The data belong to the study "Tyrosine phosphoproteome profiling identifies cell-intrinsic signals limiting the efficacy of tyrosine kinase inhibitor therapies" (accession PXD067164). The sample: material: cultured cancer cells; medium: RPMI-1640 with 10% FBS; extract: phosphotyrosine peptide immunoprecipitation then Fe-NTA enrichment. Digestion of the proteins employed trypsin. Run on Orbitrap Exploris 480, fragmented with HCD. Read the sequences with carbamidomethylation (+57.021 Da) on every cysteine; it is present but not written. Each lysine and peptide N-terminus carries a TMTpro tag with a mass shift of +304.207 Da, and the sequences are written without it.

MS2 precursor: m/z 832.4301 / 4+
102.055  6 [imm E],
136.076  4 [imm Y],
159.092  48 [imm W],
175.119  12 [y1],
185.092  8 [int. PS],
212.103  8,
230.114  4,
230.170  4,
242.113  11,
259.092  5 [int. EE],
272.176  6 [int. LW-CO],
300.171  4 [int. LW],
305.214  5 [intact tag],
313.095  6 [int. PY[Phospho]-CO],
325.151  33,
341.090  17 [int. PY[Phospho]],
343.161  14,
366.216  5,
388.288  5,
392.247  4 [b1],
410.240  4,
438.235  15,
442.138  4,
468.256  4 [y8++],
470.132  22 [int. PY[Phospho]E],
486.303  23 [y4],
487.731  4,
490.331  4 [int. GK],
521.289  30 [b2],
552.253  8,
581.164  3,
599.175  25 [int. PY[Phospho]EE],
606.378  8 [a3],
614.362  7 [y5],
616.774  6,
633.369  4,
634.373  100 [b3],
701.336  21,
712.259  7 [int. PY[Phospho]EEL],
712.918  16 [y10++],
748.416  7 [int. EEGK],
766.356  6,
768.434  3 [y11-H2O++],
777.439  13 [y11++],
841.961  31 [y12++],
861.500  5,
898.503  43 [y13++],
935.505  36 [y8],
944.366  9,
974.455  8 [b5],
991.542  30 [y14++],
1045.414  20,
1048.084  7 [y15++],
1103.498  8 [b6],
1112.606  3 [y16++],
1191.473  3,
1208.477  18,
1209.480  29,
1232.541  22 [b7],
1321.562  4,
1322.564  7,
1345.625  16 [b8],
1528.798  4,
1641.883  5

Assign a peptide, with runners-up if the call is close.
SELPY[Phospho]EELWLEEGKPSHQPLTR 0.99

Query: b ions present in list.
b1, b2, b3, b5, b6, b7 and b8.

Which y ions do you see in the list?
y1, y4, y5, y8, y10, y11, y12, y13, y14, y15 and y16.

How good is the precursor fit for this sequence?
Calculation gives m/z 832.4293, hence an error of +1.0 ppm.

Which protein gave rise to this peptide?
GRB2-associated and regulator of MAPK protein 1 (GAREM1, Q9H706), residues 449 to 470.